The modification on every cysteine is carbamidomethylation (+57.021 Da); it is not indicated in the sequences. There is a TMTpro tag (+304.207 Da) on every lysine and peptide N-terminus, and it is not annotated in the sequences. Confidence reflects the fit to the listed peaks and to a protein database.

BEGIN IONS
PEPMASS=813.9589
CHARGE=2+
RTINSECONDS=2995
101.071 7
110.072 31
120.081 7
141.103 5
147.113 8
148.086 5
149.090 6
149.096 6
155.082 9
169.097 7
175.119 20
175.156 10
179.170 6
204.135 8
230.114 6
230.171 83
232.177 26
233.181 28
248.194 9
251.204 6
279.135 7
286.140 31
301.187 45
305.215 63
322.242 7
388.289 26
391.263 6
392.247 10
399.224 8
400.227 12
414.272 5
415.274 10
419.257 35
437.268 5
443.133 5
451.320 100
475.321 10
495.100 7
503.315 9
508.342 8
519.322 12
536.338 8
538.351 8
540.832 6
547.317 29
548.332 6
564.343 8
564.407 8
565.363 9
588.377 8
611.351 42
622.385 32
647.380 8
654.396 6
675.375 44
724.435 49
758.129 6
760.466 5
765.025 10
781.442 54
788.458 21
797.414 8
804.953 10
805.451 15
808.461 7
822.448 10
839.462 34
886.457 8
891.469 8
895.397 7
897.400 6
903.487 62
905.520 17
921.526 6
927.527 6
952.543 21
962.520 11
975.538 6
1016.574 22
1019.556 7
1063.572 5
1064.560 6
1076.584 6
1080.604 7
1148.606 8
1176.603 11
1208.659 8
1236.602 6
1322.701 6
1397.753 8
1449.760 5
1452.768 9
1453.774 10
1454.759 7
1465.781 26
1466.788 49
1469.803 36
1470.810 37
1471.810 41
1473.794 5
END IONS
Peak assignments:
y1 +K 451.320
y2 +C 611.351
y3 +L 724.435
y4 +D 839.462
y5 +L 952.543
y6 +Q 1080.604
y7 +Q 1208.659
b1 +N 419.257
b2 +Q 547.317
b3 +Q 675.375
b4 +L 788.458
b5 +D 903.487
b6 +L 1016.574
b7 +C 1176.603
y6-NH3 1063.572
b5-NH3 886.457
a1 391.263
a2 519.322
a3 647.380
a4 760.466
a7 1148.606
precursor-H2O++ 804.953
precursor-NH3++ 805.451
imm(Q) 101.071
intact tag 305.215
What it could be:
  NQQLDLCK (prob. 0.99)
Mods: only the fixed ones
Formula: C57[13C]14H121N15[15N]4O21S
Error: -1.5 ppm
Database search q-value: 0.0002
Taxon: Homo sapiens
Precursor neutral mass: 1625.903 Da

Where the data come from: Recorded for this sample: organism: Homo sapiens; influenza A virus; strain: A549; material: cells; fraction: F13. The enzyme used for digestion was trypsin. Spectra were acquired by HCD fragmentation.